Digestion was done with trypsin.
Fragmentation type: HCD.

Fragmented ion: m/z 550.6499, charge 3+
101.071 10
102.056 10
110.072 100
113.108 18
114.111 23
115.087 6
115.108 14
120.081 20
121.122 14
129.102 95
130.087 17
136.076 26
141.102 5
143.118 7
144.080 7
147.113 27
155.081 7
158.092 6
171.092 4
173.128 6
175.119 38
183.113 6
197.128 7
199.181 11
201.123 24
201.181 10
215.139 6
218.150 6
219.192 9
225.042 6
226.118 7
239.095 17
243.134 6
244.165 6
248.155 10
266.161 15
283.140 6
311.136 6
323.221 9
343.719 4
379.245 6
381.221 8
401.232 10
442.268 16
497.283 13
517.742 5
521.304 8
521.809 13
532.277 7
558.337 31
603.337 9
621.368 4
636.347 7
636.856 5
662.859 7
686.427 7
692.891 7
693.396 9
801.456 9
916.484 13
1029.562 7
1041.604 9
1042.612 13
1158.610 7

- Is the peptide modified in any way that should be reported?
  The answer is no.

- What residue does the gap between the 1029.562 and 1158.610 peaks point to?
  The difference is 129.048, which corresponds to glutamate (E), residue mass 129.043.

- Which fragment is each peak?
  175.119 y1, 558.337 y5, 686.427 y6, 343.719 y6++, 801.456 y7, 401.232 y7++, 916.484 y8, 1029.562 y9, 1158.610 y10, 636.347 y11++, 692.891 y12++, 266.161 b2, 379.245 b3, 621.368 b5, 158.092 y1-NH3, 101.071 imm Q, 102.056 imm E, 110.072 imm H, 693.396 y12++ iso1

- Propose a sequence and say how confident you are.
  {"HKIIELDDKGQVVR": "very strong"}

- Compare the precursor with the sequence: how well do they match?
  Compared with the calculated m/z (550.6493), the error amounts to +1.1 ppm.

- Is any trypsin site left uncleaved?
  2 in total, after K2 and K9.